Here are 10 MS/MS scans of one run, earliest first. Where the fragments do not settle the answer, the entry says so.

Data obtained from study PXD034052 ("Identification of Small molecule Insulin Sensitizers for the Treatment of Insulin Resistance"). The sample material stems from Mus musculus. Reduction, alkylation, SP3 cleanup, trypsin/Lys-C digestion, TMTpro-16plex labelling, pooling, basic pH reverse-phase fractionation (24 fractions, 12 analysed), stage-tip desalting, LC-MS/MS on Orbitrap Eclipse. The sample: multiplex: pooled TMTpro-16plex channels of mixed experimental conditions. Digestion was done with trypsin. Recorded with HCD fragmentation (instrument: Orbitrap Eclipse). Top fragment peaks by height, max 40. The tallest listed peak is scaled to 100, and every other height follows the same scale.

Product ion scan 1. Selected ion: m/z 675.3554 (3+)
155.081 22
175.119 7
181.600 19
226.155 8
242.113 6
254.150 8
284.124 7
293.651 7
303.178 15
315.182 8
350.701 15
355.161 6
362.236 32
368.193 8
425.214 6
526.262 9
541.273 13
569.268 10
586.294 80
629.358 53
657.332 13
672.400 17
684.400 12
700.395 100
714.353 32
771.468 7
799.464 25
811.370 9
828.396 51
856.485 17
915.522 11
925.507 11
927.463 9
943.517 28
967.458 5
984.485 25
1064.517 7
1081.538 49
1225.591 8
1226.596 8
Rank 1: (tmtpro)-GPP(ox)GAVGSPGVNGAPGEAGR
Certainty: leaning
Competing matches: none
Neutral mass: 2023.044 Da
Explained peaks: PG internal (155.081); y1 (175.119); P(ox)GA internal (242.113); PGV internal (254.150); PGE internal (284.124); y6++ (293.651); y3 (303.178); APGE internal (355.161); b1 (362.236); PGVN internal (368.193); PGVNG internal (425.214); y12++ (541.273); y6-NH3 (569.268); y6 (586.294); b4 (629.358); y7 (657.332); a5 (672.400); b5 (700.395); y8 (714.353); a6 (771.468); b6 (799.464); y9-NH3 (811.370); y9 (828.396); b7 (856.485); a8 (915.522); b8-H2O (925.507); y10 (927.463); b8 (943.517); y11-NH3 (967.458); y11 (984.485); y12-NH3 (1064.517); y12 (1081.538); y14 (1225.591); y14 iso1 (1226.596)

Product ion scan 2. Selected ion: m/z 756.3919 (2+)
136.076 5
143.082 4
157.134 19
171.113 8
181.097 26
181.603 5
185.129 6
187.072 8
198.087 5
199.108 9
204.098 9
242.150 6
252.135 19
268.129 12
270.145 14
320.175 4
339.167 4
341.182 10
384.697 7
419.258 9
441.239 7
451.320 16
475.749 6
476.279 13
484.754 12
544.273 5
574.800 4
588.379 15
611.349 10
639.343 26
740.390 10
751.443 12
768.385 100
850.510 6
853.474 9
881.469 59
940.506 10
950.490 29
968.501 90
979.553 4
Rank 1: (tmtpro)-NGYELSPTAAAN
Certainty: fairly confident
Competing matches: none
Chemical formula: C59[13C]7H103N15[15N]2O23 | Calculated monoisotopic mass: 1510.7588 Da | Bond coverage: 7 of 11 | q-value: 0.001 | Neutral mass: 1510.769 Da
Explained peaks: Y immonium (136.076); AA internal (143.082); PT-CO internal (171.113); PT-H2O internal (181.097); y2-NH3 (187.072); PT internal (199.108); y2 (204.098); PTA-H2O internal (252.135); PTA internal (270.145); PTAA internal (341.182); b1 (419.258); b2 (476.279); y6 (544.273); a3 (611.349); b3 (639.343); a4 (740.390); b4 (768.385); a5 (853.474); b5 (881.469); a6 (940.506); b6-H2O (950.490); b6 (968.501)

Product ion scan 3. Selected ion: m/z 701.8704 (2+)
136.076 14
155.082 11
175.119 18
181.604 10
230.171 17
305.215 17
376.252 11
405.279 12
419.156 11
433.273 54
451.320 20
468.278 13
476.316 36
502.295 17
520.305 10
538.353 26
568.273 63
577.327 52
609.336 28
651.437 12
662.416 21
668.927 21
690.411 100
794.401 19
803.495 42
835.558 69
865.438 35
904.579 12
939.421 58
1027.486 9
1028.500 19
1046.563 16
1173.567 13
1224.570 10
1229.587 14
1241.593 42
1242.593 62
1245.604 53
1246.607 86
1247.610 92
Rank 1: (tmtpro)-AAW(diox)EAYLSR
Certainty: fairly confident
Competing matches: none
Chemical formula: C57[13C]7H96N14[15N]2O19 | Calculated monoisotopic mass: 1401.7213 Da | Bond coverage: 5 of 8 | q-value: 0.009 | Neutral mass: 1401.726 Da
Explained peaks: Y immonium (136.076); y1 (175.119); tag ion (305.215); b1 (376.252); y5 (609.336); b4 (794.401); b5 (865.438); y7-NH3 (939.421); y8 (1027.486); b6 (1028.500)

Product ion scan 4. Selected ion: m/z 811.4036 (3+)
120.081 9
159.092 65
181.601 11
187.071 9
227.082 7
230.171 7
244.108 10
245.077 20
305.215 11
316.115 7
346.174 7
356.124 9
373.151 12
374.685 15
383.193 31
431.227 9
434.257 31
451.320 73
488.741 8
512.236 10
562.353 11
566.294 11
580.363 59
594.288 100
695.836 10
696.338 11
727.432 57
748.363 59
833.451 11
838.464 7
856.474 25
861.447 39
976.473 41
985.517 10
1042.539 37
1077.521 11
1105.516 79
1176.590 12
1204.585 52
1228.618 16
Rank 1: (tmtpro)-EC(cam)PGLDEVWGEEFEK(tmtpro)
Certainty: confident
Competing matches: none
Chemical formula: C96[13C]14H164N20[15N]4O35S | Calculated monoisotopic mass: 2431.1863 Da | Bond coverage: 13 of 14 | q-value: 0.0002 | Neutral mass: 2431.189 Da
Explained peaks: F immonium (120.081); W immonium (159.092); GE internal (187.071); WG internal (244.108); DE internal (245.077); tag ion (305.215); GEE internal (316.115); WGE internal (373.151); PGLD internal (383.193); b1 (434.257); y1 (451.320); PGLDE internal (512.236); y2-H2O (562.353); a2 (566.294); y2 (580.363); b2 (594.288); y3 (727.432); b4 (748.363); a5 (833.451); y4-H2O (838.464); y4 (856.474); b5 (861.447); b6 (976.473); y5 (985.517); y6 (1042.539); a7 (1077.521); b7 (1105.516); a8 (1176.590); b8 (1204.585); y7 (1228.618)

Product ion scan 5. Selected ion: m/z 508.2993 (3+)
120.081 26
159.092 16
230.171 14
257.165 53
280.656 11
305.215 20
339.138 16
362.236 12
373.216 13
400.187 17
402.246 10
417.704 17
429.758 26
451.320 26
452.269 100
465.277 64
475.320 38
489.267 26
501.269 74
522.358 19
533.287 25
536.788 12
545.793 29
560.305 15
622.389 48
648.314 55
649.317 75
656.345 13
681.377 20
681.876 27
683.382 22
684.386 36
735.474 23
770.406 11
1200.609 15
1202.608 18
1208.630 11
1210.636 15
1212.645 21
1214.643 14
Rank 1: (tmtpro)-GLFIIDAK(tmtpro) with a calcium ion in place of two protons (+37.947 Da); the site is not settled
Certainty: fairly confident
Competing matches: none
Neutral mass: 1521.876 Da
Explained peaks: F immonium (120.081); tag ion (305.215); b1 (362.236); y1 (451.320); b2 (475.320); y2 (522.358); b3 (622.389); b4 (735.474); y4-H2O (770.406)

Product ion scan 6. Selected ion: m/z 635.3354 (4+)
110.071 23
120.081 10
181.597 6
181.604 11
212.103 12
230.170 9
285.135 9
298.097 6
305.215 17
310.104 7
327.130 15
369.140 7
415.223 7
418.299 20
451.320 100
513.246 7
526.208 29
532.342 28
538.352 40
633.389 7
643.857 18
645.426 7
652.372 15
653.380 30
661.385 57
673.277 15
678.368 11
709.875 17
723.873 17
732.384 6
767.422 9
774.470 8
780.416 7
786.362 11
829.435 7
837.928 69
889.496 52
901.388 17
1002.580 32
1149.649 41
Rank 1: (tmtpro)-LNEIDLFHC(cam)IDPNDSK(tmtpro)
Certainty: confident
Competing matches: none
Chemical formula: C99[13C]14H178N24[15N]4O35S | Calculated monoisotopic mass: 2537.3081 Da | Bond coverage: 15 of 15 | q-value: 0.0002 | Neutral mass: 2537.312 Da
Explained peaks: H immonium (110.071); F immonium (120.081); PN internal (212.103); FH internal (285.135); HC(cam) internal (298.097); tag ion (305.215); DPN internal (327.130); b1 (418.299); y1 (451.320); DLFH internal (513.246); HC(cam)ID internal (526.208); b2 (532.342); y2 (538.352); a3 (633.389); b8++ (643.857); y3 (653.380); b3 (661.385); b9++ (723.873); y4 (767.422); b4 (774.470); b10++ (780.416); b11++ (837.928); b5 (889.496); b6 (1002.580); b7 (1149.649)

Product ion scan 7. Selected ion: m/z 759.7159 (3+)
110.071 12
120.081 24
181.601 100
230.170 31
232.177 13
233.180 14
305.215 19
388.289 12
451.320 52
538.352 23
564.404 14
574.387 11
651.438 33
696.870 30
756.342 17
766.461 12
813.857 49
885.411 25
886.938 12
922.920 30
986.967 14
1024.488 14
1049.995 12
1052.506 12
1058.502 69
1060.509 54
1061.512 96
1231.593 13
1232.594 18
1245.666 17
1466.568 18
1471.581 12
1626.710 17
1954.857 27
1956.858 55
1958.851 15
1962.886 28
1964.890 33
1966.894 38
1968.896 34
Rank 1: (tmtpro)-TC(cam)GFDFSGALEDISK(tmtpro) and a sodium ion in place of a proton (+21.982 Da), position not fixed by the fragments
Certainty: tentative
Competing matches: none
Neutral mass: 2276.126 Da
Explained peaks: F immonium (120.081); tag ion (305.215); y1 (451.320); y2 (538.352); y3 (651.438); y10++ (696.870); y4 (766.461); b5 (885.411); y9 (1245.666); b12 (1626.710)

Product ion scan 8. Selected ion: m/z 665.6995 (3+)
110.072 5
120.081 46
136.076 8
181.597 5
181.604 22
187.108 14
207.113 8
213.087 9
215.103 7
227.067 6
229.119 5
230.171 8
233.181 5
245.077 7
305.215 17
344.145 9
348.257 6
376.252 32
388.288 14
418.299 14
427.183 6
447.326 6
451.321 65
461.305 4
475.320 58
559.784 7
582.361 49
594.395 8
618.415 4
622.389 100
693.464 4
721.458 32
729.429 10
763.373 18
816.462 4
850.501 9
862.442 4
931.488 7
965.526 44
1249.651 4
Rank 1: (tmtpro)-AVFVEDVDSFMK(tmtpro)
Certainty: confident
Competing matches: none
Chemical formula: C79[13C]14H145N15[15N]4O26S | Calculated monoisotopic mass: 1994.0680 Da | Bond coverage: 11 of 11 | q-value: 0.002 | Neutral mass: 1994.077 Da
Explained peaks: F immonium (120.081); DV-CO internal (187.108); DV internal (215.103); ED-H2O internal (227.067); VE internal (229.119); ED internal (245.077); tag ion (305.215); VED internal (344.145); a1 (348.257); b1 (376.252); a2 (447.326); y1 (451.321); b2 (475.320); y2 (582.361); a3 (594.395); b3 (622.389); a4 (693.464); b4 (721.458); y3 (729.429); y4 (816.462); b5 (850.501); y5 (931.488); b6 (965.526)

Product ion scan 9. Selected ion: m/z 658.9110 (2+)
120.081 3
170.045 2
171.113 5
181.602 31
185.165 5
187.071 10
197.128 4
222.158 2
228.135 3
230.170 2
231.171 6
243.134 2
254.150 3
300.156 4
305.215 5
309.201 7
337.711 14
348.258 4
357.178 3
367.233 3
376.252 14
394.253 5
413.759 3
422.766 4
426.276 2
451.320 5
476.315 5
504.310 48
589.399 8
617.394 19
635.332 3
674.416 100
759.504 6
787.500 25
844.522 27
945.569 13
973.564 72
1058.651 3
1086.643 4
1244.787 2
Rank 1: (tmtpro)-AQLGLGEIVL
Certainty: confident
Competing matches: none
Chemical formula: C54[13C]7H106N12[15N]2O17 | Calculated monoisotopic mass: 1315.8036 Da | Bond coverage: 8 of 9 | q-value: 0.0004 | Neutral mass: 1315.807 Da
Explained peaks: LG internal (171.113); GE internal (187.071); GLG internal (228.135); y2 (231.171); EI internal (243.134); LGE internal (300.156); tag ion (305.215); a1 (348.258); GLGE internal (357.178); b1 (376.252); a2 (476.315); b2 (504.310); a3 (589.399); b3 (617.394); b4 (674.416); a5 (759.504); b5 (787.500); b6 (844.522); a7 (945.569); b7 (973.564); a8 (1058.651); b8 (1086.643)

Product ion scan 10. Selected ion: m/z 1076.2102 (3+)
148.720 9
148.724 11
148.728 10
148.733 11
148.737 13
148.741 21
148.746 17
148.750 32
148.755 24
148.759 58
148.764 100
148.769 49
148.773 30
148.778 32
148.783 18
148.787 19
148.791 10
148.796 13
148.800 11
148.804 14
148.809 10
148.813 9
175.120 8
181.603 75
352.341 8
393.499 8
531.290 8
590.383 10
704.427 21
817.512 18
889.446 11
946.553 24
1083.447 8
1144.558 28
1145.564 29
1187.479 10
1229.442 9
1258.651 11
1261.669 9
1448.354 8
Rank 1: (tmtpro)-TLANLEGEETFEVTMLGQAEEVVQER
Certainty: fairly confident
Competing matches: none
Chemical formula: C132[13C]7H225N33[15N]2O50S | Calculated monoisotopic mass: 3225.6036 Da | Bond coverage: 8 of 25 | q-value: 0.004 | Neutral mass: 3225.609 Da
Explained peaks: y1 (175.120); y4 (531.290); b3 (590.383); b4 (704.427); b5 (817.512); b6 (946.553); y10 (1144.558); y10 iso1 (1145.564); b9 (1261.669)